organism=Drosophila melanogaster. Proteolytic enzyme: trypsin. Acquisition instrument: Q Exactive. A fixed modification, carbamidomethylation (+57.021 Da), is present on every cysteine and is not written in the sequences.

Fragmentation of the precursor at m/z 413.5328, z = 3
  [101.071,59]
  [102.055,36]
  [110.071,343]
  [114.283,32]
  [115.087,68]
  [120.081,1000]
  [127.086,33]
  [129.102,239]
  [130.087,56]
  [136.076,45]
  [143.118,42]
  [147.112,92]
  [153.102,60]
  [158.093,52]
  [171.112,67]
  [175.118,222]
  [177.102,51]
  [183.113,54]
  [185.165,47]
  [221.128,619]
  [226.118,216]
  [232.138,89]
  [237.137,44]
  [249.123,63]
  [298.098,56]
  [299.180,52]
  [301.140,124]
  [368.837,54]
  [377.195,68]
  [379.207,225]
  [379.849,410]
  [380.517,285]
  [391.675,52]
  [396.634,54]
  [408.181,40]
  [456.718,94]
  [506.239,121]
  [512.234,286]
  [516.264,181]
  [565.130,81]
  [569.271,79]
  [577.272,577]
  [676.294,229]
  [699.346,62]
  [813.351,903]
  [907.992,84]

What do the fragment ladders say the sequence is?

Converting the precursor at m/z 413.5328 (3+) to neutral mass gives 1237.577 Da.

Reading from the C-terminal end, the y series starts at water plus a proton (19.018):
y1 175.118: +156.100 = R
y2 232.138: +57.020 = G
y3 379.207: +147.069 = F
y4 516.264: +137.057 = H
y5 676.294: +160.030 = C(+57.02)
y6 813.351: +137.057 = H
Delta mass, final y ion to intact peptide (MH+): 425.23 = a gap, left open

Sequence with mass gaps: (425.23 Da)HCHFGR.

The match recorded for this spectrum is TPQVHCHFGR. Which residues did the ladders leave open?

425.23 Da is TPQV, whose residues add up to 425.227.
Whole peptide: calculated 1237.577 Da, measured 1237.577.

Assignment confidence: 0.99
Ion assignments:
ion	m/z
y1	175.118
y2	232.138
y3	379.207
y4	516.264
y5	676.294
y6	813.351
y7²⁺	456.718
y9²⁺	569.271
y9³⁺	379.849
y1-NH3	158.093
y8-NH3²⁺	512.234
a2	171.112
PQ internal	226.118
HC internal	298.098
Imm-Q	101.071
Imm-H	110.071
Imm-F	120.081